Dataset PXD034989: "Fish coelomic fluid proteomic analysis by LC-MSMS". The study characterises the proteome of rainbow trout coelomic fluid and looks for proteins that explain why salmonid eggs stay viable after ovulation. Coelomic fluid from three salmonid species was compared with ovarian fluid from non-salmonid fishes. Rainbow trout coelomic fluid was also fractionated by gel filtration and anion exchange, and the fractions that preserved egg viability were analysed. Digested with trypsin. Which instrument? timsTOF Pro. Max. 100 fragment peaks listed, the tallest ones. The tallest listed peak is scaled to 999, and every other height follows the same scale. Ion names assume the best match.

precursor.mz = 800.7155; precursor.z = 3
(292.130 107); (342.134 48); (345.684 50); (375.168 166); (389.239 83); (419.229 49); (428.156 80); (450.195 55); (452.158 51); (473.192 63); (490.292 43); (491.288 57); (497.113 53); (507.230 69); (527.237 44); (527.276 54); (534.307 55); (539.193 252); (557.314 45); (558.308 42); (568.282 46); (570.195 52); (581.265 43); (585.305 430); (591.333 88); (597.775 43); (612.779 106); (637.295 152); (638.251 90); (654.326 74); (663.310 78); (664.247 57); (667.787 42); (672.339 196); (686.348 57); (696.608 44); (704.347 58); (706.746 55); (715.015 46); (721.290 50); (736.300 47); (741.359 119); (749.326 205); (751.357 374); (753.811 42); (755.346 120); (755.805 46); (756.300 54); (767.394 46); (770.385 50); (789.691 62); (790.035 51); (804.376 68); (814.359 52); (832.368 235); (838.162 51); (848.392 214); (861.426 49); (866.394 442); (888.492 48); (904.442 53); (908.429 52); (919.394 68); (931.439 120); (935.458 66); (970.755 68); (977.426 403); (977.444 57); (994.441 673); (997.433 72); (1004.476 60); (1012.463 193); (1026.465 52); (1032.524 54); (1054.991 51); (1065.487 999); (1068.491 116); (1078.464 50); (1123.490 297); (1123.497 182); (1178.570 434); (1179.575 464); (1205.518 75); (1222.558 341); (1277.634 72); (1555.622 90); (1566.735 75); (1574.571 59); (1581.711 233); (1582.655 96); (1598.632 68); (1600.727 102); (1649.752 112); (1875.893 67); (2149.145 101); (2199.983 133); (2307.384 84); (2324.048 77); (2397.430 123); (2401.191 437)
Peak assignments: 389.239 y3 +ELK, 490.292 y4 +T, 591.333 y5 +T, 751.357 y6 +C[Carbamidomethyl], 866.394 y7 +D, 994.441 y8 +Q, 1065.487 y9 +A, 1178.570 y10 +L, 1277.634 y11 +V, 375.168 b3 +INM[Oxidation], 585.305 b5 +PL, 672.339 b6 +S, 832.368 b7 +C[Carbamidomethyl], 1123.490 b9 +YQ, 1222.558 b10 +V, 1649.752 b14, 848.392 y7-H2O, 1004.476 y17-H2O²⁺, 568.282 b5-NH3, 654.326 b6-H2O, 814.359 b7-H2O, 931.439 b8-CH4SO, 977.426 b8-H2O, 1205.518 b10-NH3, 557.314 a5, 804.376 a7, 292.130 int YQ, 452.158 int C[Carbamidomethyl]YQ, 539.193 int SC[Carbamidomethyl]YQ, 749.326 int PLSC[Carbamidomethyl]YQ, 1179.575 y10 13C
Call: INM[Oxidation]PLSC[Carbamidomethyl]YQVLAQDC[Carbamidomethyl]TTELK
Est. probability: 99%
Elemental formula: C101H166N26O35S3
Theoretical neutral mass: 2399.1171 Da
Error: +3.1 ppm
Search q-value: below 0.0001
Precursor neutral mass: 2399.125 Da